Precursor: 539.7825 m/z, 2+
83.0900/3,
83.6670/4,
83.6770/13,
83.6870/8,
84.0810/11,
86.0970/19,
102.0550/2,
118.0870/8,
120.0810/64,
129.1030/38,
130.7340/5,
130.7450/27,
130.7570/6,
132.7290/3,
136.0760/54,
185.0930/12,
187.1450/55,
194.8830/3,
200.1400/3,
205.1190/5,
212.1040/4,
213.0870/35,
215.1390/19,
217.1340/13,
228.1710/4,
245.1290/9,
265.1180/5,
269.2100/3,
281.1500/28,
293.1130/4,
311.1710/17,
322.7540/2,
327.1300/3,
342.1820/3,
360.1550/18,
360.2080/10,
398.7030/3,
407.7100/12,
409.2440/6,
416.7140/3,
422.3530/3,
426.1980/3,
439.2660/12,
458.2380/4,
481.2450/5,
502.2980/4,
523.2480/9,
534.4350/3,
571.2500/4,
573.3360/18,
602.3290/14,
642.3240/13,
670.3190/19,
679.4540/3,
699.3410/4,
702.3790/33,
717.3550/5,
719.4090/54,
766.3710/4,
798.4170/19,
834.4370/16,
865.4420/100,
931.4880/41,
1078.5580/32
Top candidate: FPDPNVKYV
Est. probability: 99%
Runners-up: none
Modifications: none | Molecular formula: C52H75N11O14 | Share of listed intensity explained: 59% | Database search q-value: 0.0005 | Species: Homo sapiens | Residues whose order the peaks leave open: P4-N5
Explained peaks: 120.08 (F immonium), 719.41 (y6), 136.08 (Y immonium), 931.49 (y8), 213.09 (int(PD)), 702.38 (y6-NH3), 1078.56 (p), 281.15 (y2), 670.32 (b6), 798.42 (b7), 360.16 (b3), 311.17 (int(PNV)), 834.44 (y7), 602.33 (int(PNVKY)), 642.32 (a6), 217.13 (a2), 185.09 (int(PD-CO)), 439.27 (int(PNVK)), 84.08 (K-NH3 immonium), 360.21 (y6^2), 245.13 (b2), 523.25 (int(PDPNV)), 118.09 (y1), 409.24 (y3), 481.25 (b8^2), 212.10 (int(PN)), 571.25 (b5), 228.17 (int(VK)), 426.20 (int(DPNV)), 327.13 (int(DPN))

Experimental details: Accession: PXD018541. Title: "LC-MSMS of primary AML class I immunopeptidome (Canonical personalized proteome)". The sample under study is from Homo sapiens. Sample details: material: leukemic blasts; clinical group: acute myeloid leukemia; extract: MHC class I peptides. There was no protease digestion in this experiment. Instrument used: Q Exactive HF.